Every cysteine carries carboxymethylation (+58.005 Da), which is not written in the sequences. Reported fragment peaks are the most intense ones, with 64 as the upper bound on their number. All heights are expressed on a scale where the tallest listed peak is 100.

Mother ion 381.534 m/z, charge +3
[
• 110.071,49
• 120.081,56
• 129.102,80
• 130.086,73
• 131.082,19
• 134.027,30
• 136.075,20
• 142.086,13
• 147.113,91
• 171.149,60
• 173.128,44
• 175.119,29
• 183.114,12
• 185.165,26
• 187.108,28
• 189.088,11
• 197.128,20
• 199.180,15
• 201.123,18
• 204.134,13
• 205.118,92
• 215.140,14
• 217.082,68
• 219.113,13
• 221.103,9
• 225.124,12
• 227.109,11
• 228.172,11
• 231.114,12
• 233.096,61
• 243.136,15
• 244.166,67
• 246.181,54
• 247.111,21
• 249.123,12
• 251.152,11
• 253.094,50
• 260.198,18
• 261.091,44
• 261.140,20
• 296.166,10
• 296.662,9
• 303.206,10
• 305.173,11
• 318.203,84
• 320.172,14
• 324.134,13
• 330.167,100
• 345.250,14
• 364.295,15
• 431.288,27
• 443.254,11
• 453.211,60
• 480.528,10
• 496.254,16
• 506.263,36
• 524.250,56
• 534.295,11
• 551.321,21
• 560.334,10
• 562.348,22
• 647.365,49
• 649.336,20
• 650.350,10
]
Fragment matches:
m/z 147.113: y1
m/z 246.181: y2
m/z 345.250: y3
m/z 173.128: y3++
m/z 506.263: y4
m/z 201.123: b2
m/z 453.211: b4
m/z 227.109: b4++
m/z 524.250: b5
m/z 129.102: y1-H2O
m/z 130.086: y1-NH3
m/z 228.172: y2-H2O
m/z 183.114: b2-H2O
m/z 320.172: b3-H2O
m/z 496.254: a5
m/z 110.071: immonium H
Plausible peptides: {"SLHDALCVVK": 0.99}
PTMs: only the fixed ones
Elemental formula: C49H83N13O16S
Calculated monoisotopic mass: 1141.5801 Da
Matched intensity: 33%
Backbone bonds with an ion: 7 of 9
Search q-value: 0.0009
Precursor neutral mass: 1141.580 Da

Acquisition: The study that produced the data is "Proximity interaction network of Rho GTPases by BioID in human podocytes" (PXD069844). The sample is from Homo sapiens. Sample conditions: material: immortalized podocytes, streptavidin pulldown; treatment: BioID bait Rac1; genotype: nucleotide-free mutant. Proteins were subjected to digestion with trypsin. Instrument of acquisition: Orbitrap Fusion.